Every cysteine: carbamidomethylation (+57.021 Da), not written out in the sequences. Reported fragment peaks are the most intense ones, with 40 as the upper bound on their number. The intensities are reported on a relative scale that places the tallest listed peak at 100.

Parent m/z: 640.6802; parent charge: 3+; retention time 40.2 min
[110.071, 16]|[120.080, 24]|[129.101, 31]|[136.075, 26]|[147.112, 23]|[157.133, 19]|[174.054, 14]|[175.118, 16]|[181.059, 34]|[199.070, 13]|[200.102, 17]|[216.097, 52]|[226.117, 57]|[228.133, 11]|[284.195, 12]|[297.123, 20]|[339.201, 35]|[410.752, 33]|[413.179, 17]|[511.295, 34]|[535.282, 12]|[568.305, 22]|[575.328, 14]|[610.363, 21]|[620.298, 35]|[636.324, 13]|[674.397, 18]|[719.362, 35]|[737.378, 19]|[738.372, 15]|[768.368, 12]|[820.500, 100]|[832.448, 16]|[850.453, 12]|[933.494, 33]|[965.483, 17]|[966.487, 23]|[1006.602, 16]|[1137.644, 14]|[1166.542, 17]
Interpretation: SQPQLTQMSVPLVHQVK (strong, 90%)
Molecular formula: C84H142N24O25S | Precursor mass error: -5.8 ppm | Explained intensity: 46% | Bonds covered: 7 of 16 | Protein match: Zinc finger protein 592 (ZNF592, Q92610) | Position in protein: 529-545 | Organism: Homo sapiens | Stretches of unproven order: S1-Q2, P3-Q7, S9-V10, P11-L12, H14-V16
Peak identities: imm(H) at 110.07, y_1-H2O at 129.10, y_1 at 147.11, b_2-NH3 at 199.07, b_2 at 216.10, int. PQL at 339.20, y_7²⁺ at 410.75, y_4 at 511.30, int. PQLTQ at 568.31, int. PLVHQ at 575.33, y_5 at 610.36, int. PLVHQV at 674.40, y_7 at 820.50, y_9 at 1006.60, y_10 at 1137.64

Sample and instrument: The sample was prepared from Homo sapiens. Sample details: strain: A549; material: cell lysate immunoprecipitate; extract: anti-FLAG immunoprecipitation. Protein cleavage by trypsin. Measured on Orbitrap Exploris 480 (HCD).